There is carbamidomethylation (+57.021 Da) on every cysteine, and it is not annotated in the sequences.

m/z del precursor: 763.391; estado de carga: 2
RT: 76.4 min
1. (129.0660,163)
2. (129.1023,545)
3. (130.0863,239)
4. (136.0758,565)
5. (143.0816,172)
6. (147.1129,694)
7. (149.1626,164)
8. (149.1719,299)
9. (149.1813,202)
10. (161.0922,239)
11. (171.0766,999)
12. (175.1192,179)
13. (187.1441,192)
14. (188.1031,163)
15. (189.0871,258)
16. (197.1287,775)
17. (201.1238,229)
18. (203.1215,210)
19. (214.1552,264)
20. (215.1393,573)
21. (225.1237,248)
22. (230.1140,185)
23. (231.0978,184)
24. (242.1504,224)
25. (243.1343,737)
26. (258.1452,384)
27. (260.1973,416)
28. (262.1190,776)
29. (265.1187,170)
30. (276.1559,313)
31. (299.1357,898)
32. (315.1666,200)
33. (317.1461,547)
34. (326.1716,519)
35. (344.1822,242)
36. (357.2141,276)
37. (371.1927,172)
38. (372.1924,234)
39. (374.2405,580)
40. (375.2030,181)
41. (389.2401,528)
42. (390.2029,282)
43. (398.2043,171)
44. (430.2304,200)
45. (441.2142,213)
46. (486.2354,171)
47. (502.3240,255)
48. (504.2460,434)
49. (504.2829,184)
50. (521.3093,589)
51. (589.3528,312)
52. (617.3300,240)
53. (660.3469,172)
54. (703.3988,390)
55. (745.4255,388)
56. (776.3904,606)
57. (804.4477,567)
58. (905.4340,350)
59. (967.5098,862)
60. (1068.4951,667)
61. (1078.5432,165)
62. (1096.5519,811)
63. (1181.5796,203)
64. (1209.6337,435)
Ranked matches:
- STQLEYTNSLLEK (0.99)
Modified residues: none; Chemical formula: C66H108N16O25; Calculated mass: 1524.7672 Da; Matched intensity: 56%; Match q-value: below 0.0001; Measured neutral mass: 1524.767 Da; Residues the ladder does not order: S1-T2
Marked peaks:
1. (129.0660,163) unknown
2. (129.1023,545) y1-H2O
3. (130.0863,239) y1-NH3
4. (136.0758,565) imm Y
5. (143.0816,172) unknown
6. (147.1129,694) y1
7. (149.1626,164) unknown
8. (149.1719,299) unknown
9. (149.1813,202) unknown
10. (161.0922,239) a2
11. (171.0766,999) b2-H2O
12. (175.1192,179) unknown
13. (187.1441,192) unknown
14. (188.1031,163) unknown
15. (189.0871,258) b2
16. (197.1287,775) unknown
17. (201.1238,229) internal SL
18. (203.1215,210) unknown
19. (214.1552,264) internal QL-CO
20. (215.1393,573) internal LE-CO
21. (225.1237,248) internal LE-H2O
22. (230.1140,185) internal TQ
23. (231.0978,184) unknown
24. (242.1504,224) internal QL
25. (243.1343,737) internal LE
26. (258.1452,384) y2-H2O
27. (260.1973,416) unknown
28. (262.1190,776) unknown
29. (265.1187,170) internal YT
30. (276.1559,313) y2
31. (299.1357,898) b3-H2O
32. (315.1666,200) internal NSL
33. (317.1461,547) b3
34. (326.1716,519) unknown
35. (344.1822,242) unknown
36. (357.2141,276) unknown
37. (371.1927,172) internal QLE
38. (372.1924,234) unknown
39. (374.2405,580) unknown
40. (375.2030,181) unknown
41. (389.2401,528) y3
42. (390.2029,282) unknown
43. (398.2043,171) unknown
44. (430.2304,200) b4
45. (441.2142,213) unknown
46. (486.2354,171) unknown
47. (502.3240,255) y4
48. (504.2460,434) unknown
49. (504.2829,184) unknown
50. (521.3093,589) unknown
51. (589.3528,312) y5
52. (617.3300,240) unknown
53. (660.3469,172) y11-H2O++
54. (703.3988,390) y6
55. (745.4255,388) unknown
56. (776.3904,606) unknown
57. (804.4477,567) y7
58. (905.4340,350) unknown
59. (967.5098,862) y8
60. (1068.4951,667) unknown
61. (1078.5432,165) y9-H2O
62. (1096.5519,811) y9
63. (1181.5796,203) unknown
64. (1209.6337,435) y10

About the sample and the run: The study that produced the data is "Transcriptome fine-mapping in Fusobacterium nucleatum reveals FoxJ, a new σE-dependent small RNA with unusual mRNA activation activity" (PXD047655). The sample is from Fusobacterium nucleatum subsp. nucleatum ATCC 23726. Conditions of this sample: strain: ATCC 23726; material: cells; genome: NZ_CP028109.1. Enzyme used for proteolysis: trypsin. MS/MS on Orbitrap Fusion, fragmentation by HCD.